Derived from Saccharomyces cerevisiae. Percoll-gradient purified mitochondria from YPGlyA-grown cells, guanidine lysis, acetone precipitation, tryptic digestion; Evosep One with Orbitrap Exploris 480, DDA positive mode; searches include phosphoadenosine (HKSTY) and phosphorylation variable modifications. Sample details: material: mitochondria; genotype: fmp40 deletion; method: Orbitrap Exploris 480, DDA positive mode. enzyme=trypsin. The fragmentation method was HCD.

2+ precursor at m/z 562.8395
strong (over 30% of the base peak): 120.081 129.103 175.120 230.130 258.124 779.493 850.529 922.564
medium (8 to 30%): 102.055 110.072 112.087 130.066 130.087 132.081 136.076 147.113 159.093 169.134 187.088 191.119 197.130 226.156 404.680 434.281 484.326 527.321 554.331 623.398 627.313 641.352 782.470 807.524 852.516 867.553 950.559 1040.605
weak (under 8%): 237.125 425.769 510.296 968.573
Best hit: AWAGVRPLVR
Estimated probability: 75%
Measured neutral mass: 1123.664 Da
Peak assignments: 175.120: y_1 | 484.326: y_4 | 867.553: y_8 | 434.281: y_8^2 | 527.321: y_9^2 | 258.124: b_2 | 641.352: b_6 | 950.559: b_9 | 623.398: y_5-NH3 | 779.493: y_7-NH3 | 850.529: y_8-NH3 | 425.769: y_8-NH3^2 | 230.130: a_2 | 922.564: a_9 | 554.331: parent-NH3^2 | 112.087: imm(R-NH3) | 159.093: imm(W)